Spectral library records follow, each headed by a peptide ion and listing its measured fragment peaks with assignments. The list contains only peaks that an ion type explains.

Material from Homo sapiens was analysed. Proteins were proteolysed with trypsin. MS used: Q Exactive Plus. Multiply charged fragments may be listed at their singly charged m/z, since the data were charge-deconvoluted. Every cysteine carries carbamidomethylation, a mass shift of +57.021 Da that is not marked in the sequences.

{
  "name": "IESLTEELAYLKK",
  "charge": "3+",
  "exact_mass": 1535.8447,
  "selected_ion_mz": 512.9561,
  "peaks": [
  {"mz": 129.102, "intensity": 100, "ion": "y1-H2O"},
  {"mz": 130.086, "intensity": 31, "ion": "y1-NH3"},
  {"mz": 136.075, "intensity": 54, "ion": "Y immonium"},
  {"mz": 147.112, "intensity": 36, "ion": "y1"},
  {"mz": 215.138, "intensity": 65, "ion": "a2"},
  {"mz": 243.132, "intensity": 33, "ion": "b2"},
  {"mz": 275.206, "intensity": 27, "ion": "y2"},
  {"mz": 302.167, "intensity": 10, "ion": "a3"},
  {"mz": 388.290, "intensity": 25, "ion": "y3"},
  {"mz": 539.289, "intensity": 24, "ion": "y9-NH3 2+"},
  {"mz": 551.350, "intensity": 17, "ion": "y4"},
  {"mz": 622.391, "intensity": 27, "ion": "y5"},
  {"mz": 993.556, "intensity": 11, "ion": "y8"},
  {"mz": 1094.591, "intensity": 21, "ion": "y9"}
]
}
Certainty: secure